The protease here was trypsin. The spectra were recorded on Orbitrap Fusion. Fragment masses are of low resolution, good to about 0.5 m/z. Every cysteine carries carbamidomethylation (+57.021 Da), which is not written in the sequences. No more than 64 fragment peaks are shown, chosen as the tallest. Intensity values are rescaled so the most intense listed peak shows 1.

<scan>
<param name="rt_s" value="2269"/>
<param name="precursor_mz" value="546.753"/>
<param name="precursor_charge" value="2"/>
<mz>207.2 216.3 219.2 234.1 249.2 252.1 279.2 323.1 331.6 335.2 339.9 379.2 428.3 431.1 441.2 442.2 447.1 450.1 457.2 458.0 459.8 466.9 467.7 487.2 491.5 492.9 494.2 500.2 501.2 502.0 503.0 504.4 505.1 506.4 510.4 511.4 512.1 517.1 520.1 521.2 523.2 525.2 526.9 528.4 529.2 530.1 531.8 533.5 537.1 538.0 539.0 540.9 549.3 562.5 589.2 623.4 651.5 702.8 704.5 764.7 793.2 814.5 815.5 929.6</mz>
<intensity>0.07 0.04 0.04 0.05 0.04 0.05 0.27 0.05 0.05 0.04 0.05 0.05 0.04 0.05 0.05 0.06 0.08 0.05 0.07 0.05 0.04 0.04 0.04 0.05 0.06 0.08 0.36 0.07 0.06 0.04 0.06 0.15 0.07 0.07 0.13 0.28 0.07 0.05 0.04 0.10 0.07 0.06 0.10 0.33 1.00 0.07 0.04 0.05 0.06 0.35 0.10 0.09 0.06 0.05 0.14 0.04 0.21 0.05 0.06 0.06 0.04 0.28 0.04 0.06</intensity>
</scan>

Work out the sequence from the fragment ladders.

With m/z 546.753 and charge 2+, the precursor has a neutral mass of 1091.491 Da.

y ions read from the C-terminal end; the starting point is water plus a proton (19.018):
y 504.4: +485.4 = a stretch that the mass alone does not identify
y 651.5: +147.1 = F
y 814.5: +163.0 = Y
y 929.6: +115.1 = D
From the final y ion to the whole peptide (MH+): 162.9 = Y

b fragments, read from the N-terminus, starting with one proton (1.007):
b2 279.2: +278.2 = a gap, perhaps D + Y, or F + M, or M + M(+15.99)
b3 442.2: +163.0 = Y
b4 589.2: +147.0 = F
b5 704.5: +115.3 = D
Last b ion to MH+ minus water: 370.0 = a stretch that the mass alone does not identify

That gives YDYFD[gap 370.0]; these steps do not settle the rest.

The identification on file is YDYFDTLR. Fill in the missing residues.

TLR accounts for the 370.0 gap (calc. 370.233).
The peptide's calculated mass is 1091.492 Da.

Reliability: firm, 99%
Fragment ions: 504.4 is y4 | 651.5 is y5 | 814.5 is y6 | 929.6 is y7 | 279.2 is b2 | 442.2 is b3 | 589.2 is b4 | 704.5 is b5 | 538.0 is p-H2O^2 | 815.5 is y6 M+1